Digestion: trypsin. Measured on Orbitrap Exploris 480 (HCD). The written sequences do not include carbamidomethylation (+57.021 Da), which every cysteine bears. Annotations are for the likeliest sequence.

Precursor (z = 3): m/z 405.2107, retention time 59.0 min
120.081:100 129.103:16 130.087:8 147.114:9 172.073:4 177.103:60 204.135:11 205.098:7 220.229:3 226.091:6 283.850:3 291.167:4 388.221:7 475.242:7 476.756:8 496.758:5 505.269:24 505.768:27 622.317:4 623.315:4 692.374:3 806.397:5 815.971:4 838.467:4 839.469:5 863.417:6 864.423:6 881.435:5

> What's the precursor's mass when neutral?
Neutral mass = 3 × (m/z − 1.00728) = 1212.610 Da.

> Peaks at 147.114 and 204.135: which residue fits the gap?
A gap of 57.021 fits glycine (G), residue mass 57.021.

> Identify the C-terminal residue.
The residue is lysine (K).

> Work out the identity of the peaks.
y1 +K = 147.114; y2 +G = 204.135; y3 +S = 291.167; y4 +P = 388.221; y7 +FRF = 838.467; y8 2+ +N = 476.756; y9 2+ +G = 505.269; b2 +GF = 205.098; y1-H2O = 129.103; y1-NH3 = 130.087; y9-NH3 2+ = 496.758; a2 = 177.103; int(GN) = 172.073; int(GNFR) = 475.242; immonium F = 120.081; y9 2+ isotope = 505.768

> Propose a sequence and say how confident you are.
GFGNFRFPSGK
How sure: 0.99